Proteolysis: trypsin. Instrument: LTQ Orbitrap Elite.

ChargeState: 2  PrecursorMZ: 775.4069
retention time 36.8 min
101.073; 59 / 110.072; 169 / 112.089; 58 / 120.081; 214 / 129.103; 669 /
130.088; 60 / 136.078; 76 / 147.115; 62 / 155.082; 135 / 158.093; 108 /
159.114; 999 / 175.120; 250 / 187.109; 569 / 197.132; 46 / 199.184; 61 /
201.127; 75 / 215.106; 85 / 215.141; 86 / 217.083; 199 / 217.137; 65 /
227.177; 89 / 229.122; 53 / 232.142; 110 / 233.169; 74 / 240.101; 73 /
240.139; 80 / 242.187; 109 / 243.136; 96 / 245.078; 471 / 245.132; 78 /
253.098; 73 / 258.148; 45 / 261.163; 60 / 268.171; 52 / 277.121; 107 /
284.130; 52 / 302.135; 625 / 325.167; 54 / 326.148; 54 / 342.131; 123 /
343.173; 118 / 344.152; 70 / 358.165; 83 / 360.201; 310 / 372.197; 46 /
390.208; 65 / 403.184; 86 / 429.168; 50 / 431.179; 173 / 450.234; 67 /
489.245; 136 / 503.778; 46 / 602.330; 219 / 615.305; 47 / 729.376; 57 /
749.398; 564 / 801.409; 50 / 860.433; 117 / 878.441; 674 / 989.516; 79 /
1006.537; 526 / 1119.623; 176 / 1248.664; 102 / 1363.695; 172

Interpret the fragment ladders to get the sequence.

The precursor ion (m/z 775.4069, charge 2+) has a neutral mass of 1548.799 Da.

y ions, from the C-terminus, starting at water plus a proton (19.018):
y1 175.120: +156.102 = R
y2 232.142: +57.022 = G
y3 360.201: +128.059 = Q
y4 489.245: +129.044 = E
y5 602.330: +113.085 = L/I
y6 749.398: +147.068 = F
y7 878.441: +129.043 = E
y8 1006.537: +128.096 = K
y9 1119.623: +113.086 = L/I
y10 1248.664: +129.041 = E
y11 1363.695: +115.031 = D
From the last y ion up to MH+: 186.11 = tentatively S + V, order unknown

b series, read from the N-terminus, beginning at a proton (1.007):
b2 187.109: +186.102 = tentatively S + V, order unknown
b3 302.135: +115.026 = D
b4 431.179: +129.044 = E
b? 801.409: +370.230 = an open gap

Together the steps give {186.102}DELKEFLEQGR, with each open stretch written as its mass. L is written for L/I.

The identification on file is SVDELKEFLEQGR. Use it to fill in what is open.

Gap 186.102 -> SV (186.100)
The whole peptide comes to 1548.778 Da, against 1548.799 measured.

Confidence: very strong
Ions assigned:
| m/z | ion |
|---|---|
| 101.073 | Q immonium |
| 112.089 | R-NH3 immonium |
| 120.081 | F immonium |
| 158.093 | y1-NH3 |
| 159.114 | a2 |
| 175.120 | y1 |
| 187.109 | b2 |
| 215.106 | VD internal |
| 215.141 | EL-CO internal |
| 217.083 | DE-CO internal |
| 232.142 | y2 |
| 242.187 | LK internal |
| 243.136 | EL internal |
| 245.078 | DE internal |
| 258.148 | KE internal |
| 261.163 | FL internal |
| 277.121 | EF internal |
| 302.135 | b3 |
| 343.173 | y3-NH3 |
| 358.165 | DEL internal |
| 360.201 | y3 |
| 372.197 | EFL-H2O internal |
| 390.208 | EFL internal |
| 403.184 | a4 |
| 431.179 | b4 |
| 489.245 | y4 |
| 503.778 | y8++ |
| 602.330 | y5 |
| 749.398 | y6 |
| 801.409 | b7 |
| 860.433 | y7-H2O |
| 878.441 | y7 |
| 989.516 | y8-NH3 |
| 1006.537 | y8 |
| 1119.623 | y9 |
| 1248.664 | y10 |
| 1363.695 | y11 |